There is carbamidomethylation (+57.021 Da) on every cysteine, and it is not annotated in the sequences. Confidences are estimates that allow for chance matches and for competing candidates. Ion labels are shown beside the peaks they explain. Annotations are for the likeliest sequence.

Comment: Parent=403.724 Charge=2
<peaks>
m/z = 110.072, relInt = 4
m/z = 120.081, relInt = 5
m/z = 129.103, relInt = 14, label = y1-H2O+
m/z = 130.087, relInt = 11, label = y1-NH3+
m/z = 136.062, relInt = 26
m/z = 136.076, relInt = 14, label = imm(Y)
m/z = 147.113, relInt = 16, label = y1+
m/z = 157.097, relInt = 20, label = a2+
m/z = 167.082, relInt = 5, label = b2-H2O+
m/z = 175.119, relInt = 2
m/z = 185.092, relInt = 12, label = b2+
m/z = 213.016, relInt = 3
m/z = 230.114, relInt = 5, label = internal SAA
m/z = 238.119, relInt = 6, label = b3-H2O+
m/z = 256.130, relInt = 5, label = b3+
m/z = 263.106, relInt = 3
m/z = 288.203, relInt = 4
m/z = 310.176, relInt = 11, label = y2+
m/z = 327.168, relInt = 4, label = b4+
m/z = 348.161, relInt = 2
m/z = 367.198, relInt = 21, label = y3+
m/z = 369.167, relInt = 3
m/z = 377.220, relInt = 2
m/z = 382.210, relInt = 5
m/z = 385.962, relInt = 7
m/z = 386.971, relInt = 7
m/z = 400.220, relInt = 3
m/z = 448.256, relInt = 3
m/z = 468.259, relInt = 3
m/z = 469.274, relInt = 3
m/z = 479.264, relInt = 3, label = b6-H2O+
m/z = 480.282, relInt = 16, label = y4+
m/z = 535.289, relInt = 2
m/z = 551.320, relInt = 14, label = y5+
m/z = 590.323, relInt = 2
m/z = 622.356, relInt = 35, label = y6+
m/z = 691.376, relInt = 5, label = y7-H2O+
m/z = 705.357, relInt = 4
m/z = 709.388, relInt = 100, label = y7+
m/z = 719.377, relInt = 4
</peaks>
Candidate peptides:
1. PSAALGYK	high, 99%
Formula: C37H59N9O11; Share of listed intensity explained: 76%; Protein match: Rho guanine nucleotide exchange factor 6 (ARHGEF6, Q15052); Protein's organism: Homo sapiens; Precursor neutral mass: 805.433 Da

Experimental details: The analysed material came from Homo sapiens. Cleavage enzyme: trypsin. The technique used to fragment the peptides was HCD.